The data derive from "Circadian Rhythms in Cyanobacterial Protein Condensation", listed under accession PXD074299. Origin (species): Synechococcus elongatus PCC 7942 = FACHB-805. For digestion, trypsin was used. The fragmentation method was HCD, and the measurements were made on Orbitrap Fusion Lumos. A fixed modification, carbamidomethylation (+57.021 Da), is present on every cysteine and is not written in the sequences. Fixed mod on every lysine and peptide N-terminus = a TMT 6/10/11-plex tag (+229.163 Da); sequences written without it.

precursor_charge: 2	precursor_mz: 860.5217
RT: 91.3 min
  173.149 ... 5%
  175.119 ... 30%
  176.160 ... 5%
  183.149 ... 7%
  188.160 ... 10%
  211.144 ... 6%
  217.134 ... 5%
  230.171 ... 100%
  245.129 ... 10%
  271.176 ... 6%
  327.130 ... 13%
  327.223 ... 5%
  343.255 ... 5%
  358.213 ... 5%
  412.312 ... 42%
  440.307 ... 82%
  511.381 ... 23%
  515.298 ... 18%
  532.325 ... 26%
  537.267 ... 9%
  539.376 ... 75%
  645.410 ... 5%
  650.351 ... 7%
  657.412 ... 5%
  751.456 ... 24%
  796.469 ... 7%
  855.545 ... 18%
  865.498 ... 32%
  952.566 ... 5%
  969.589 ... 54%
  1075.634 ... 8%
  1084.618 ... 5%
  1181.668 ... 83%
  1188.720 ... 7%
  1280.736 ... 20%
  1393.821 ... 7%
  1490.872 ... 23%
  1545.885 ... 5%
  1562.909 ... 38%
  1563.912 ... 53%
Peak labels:
175.119  y1
532.325  y4
645.410  y5
855.545  y7
969.589  y8
1084.618  y9
1181.668  y10
1280.736  y11
1393.821  y12
327.223  b1
440.307  b2
539.376  b3
751.456  b5
865.498  b6
1075.634  b8
1188.720  b9
271.176  y2-NH3
515.298  y4-NH3
952.566  y8-NH3
412.312  a2
511.381  a3
183.149  int(PI-CO)
211.144  int(PI)
217.134  int(PF-CO)
245.129  int(PF)
327.130  int(PDN)
358.213  int(IPF)
537.267  int(PDNPI)
650.351  int(PDNPII)
230.171  tag ion
Candidates:
  PIVPDNPIIPFIR [99%]
Mods: only the fixed ones; Elemental formula: C80[13C]4H135N18[15N]O19; Matched intensity: 82%; Bond coverage: 9 of 12; Order taken from the database: P7-I8, P10-I12